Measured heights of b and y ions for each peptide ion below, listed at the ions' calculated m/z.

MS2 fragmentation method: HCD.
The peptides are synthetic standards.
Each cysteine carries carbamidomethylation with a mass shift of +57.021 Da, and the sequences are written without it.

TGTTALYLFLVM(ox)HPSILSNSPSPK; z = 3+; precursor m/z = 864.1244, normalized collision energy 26
(147.113, 0.01) y1;(159.076, 0.03) b2;(244.166, 0.02) y2;(260.124, 0.02) b3;(428.250, 0.02) y4;
(432.209, 0.08) b5;(545.293, 0.06) b6;(632.338, 0.06) y12²⁺;(705.856, 0.09) y13²⁺;(708.356, 0.02) b7;
(716.357, 0.02) y7;(755.390, 0.13) y14²⁺;(811.932, 0.16) y15²⁺;(821.440, 0.02) b8;(885.466, 0.46) y16²⁺;
(942.008, 0.43) y17²⁺;(942.525, 0.25) y9;(1023.540, 1.00) y18²⁺;(1080.082, 0.53) y19²⁺;(1115.601, 0.32) y20²⁺;
(1126.610, 0.16) y11;(1166.125, 0.18) y21²⁺;(1216.648, 0.04) y22²⁺;(1263.669, 0.07) y12;(1410.705, 0.04) y13

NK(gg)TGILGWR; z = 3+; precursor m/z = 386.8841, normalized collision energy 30
(175.119, 0.23) y1;(266.156, 0.04) y4²⁺;(357.188, 0.13) b2;(361.198, 0.10) y2;(418.220, 1.00) y3;
(458.236, 0.02) b3;(515.257, 0.09) b4;(531.304, 0.57) y4;(628.341, 0.17) b5;(644.388, 0.05) y5;
(701.409, 0.06) y6;(802.457, 0.03) y7

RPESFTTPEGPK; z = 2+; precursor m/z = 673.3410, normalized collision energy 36
(147.113, 0.17) y1;(244.166, 0.59) y2;(254.161, 0.10) b2;(301.187, 1.00) y3;(365.193, 0.01) y7²⁺;
(383.204, 0.09) b3;(430.230, 0.07) y4;(470.236, 0.03) b4;(527.282, 0.45) y5;(595.290, 0.02) y11²⁺;
(600.288, 0.01) b11²⁺;(617.304, 0.07) b5;(628.330, 0.05) y6;(718.352, 0.09) b6;(729.378, 0.04) y7;
(819.400, 0.37) b7;(876.446, 0.03) y8;(916.452, 0.02) b8;(963.478, 0.08) y9;(1045.495, 0.47) b9;
(1092.521, 0.03) y10;(1102.516, 0.38) b10;(1189.573, 0.08) y11

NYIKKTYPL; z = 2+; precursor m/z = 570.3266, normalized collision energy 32
(229.155, 1.00) y2;(278.114, 0.26) b2;(391.198, 0.13) b3;(392.218, 0.08) y3;(431.773, 0.05) y7²⁺;
(504.779, 0.02) b8²⁺;(513.305, 0.11) y8²⁺;(621.361, 0.10) y5;(647.388, 0.04) b5;(748.435, 0.07) b6;
(749.456, 0.27) y6;(862.540, 0.19) y7;(911.499, 0.13) b7;(1025.603, 0.01) y8

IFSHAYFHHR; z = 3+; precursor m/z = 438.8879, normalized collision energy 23
(175.119, 0.07) y1;(225.122, 0.03) y3²⁺;(261.160, 0.12) b2;(312.178, 0.09) y2;(380.188, 0.01) y5²⁺;
(415.706, 0.06) y6²⁺;(449.237, 0.07) y3;(484.236, 0.22) y7²⁺;(502.243, 0.01) b8²⁺;(527.752, 1.00) y8²⁺;
(596.305, 0.06) y4;(601.286, 0.85) y9²⁺;(719.351, 0.02) b6;(759.369, 0.09) y5;(830.406, 0.15) y6;
(866.420, 0.01) b7;(1003.478, 0.01) b8

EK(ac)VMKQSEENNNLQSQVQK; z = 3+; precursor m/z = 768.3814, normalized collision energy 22
(147.113, 0.27) y1;(275.171, 0.32) y2;(300.155, 0.20) b2;(359.198, 0.04) y6²⁺;(374.240, 0.23) y3;
(399.224, 0.14) b3;(415.740, 0.04) y7²⁺;(472.762, 0.10) y8²⁺;(502.298, 0.13) y4;(529.783, 0.15) y9²⁺;
(530.264, 0.08) b4;(566.271, 0.09) b9²⁺;(586.805, 0.14) y10²⁺;(589.330, 0.76) y5;(623.293, 0.14) b10²⁺;
(651.326, 0.12) y11²⁺;(680.314, 0.22) b11²⁺;(717.389, 1.00) y6;(737.336, 0.57) b12²⁺;(759.363, 0.09) y13²⁺;
(786.418, 0.03) b6;(793.878, 0.54) b13²⁺;(830.473, 0.47) y7;(857.907, 0.31) b14²⁺;(873.450, 0.03) b7;
(887.440, 0.17) y15²⁺;(901.423, 0.10) b15²⁺;(944.516, 0.29) y8;(952.960, 0.35) y16²⁺;(965.452, 0.17) b16²⁺;
(1002.492, 0.60) b8;(1014.986, 0.25) b17²⁺;(1058.559, 0.14) y9;(1079.016, 0.27) b18²⁺;(1131.535, 0.11) b9;
(1172.602, 0.10) y10;(1245.578, 0.06) b10;(1301.644, 0.03) y11;(1359.621, 0.03) b11

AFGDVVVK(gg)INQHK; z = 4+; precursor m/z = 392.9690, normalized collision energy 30
(147.113, 0.22) y1;(219.113, 0.30) b2;(276.134, 0.08) b3;(284.172, 0.23) y2;(320.182, 0.03) y5²⁺;
(391.161, 0.41) b4;(412.230, 0.09) y3;(441.251, 0.62) y6²⁺;(490.230, 0.22) b5;(490.785, 1.00) y7²⁺;
(526.273, 0.41) y4;(540.320, 0.33) y8²⁺;(589.854, 0.07) y9²⁺;(639.357, 0.69) y5;(647.367, 0.04) y10²⁺;
(675.878, 0.06) y11²⁺;(881.495, 0.38) y6;(980.564, 0.12) y7;(1079.632, 0.04) y8